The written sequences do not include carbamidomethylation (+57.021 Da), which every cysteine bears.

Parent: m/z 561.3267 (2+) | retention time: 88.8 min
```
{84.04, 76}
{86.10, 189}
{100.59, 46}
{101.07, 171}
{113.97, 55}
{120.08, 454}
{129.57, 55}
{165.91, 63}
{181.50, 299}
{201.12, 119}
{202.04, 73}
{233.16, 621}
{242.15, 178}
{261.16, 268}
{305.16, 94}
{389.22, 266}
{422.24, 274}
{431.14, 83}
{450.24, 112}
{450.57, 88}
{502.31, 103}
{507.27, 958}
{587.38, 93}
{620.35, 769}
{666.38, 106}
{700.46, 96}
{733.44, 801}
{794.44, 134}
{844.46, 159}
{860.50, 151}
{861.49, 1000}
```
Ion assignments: 450.24 = y4 | 507.27 = y5 +G | 620.35 = y6 +L | 733.44 = y7 +L | 861.49 = y8 +Q | 261.16 = b2 +FL | 389.22 = b3 +Q | 502.31 = b4 +L | 305.16 = y2-NH3 | 844.46 = y8-NH3 | 233.16 = a2 | 242.15 = internal LQ | 84.04 = Imm-Q-NH3 | 86.10 = Imm-L/I | 101.07 = Imm-Q | 120.08 = Imm-F
Match: FLQLLGGAFR
Estimated probability: 99%
Elemental formula: C54H84N14O12
Calculated monoisotopic mass: 1120.6393 Da
Precursor mass error: -0.4 ppm
Explained intensity: 78%
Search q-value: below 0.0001
From protein: RNA cytidine acetyltransferase (TGME49_218610, S8EUM7)
Protein positions: 942-951
Order taken from the database: F1-L2, G7-R10

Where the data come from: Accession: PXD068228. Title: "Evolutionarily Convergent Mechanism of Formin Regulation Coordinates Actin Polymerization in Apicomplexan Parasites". Derived from Toxoplasma gondii ME49. Experimental condition: strain: ME49; extract: in-gel tryptic digest. Digestion protease: trypsin. Spectra were acquired on Orbitrap Eclipse.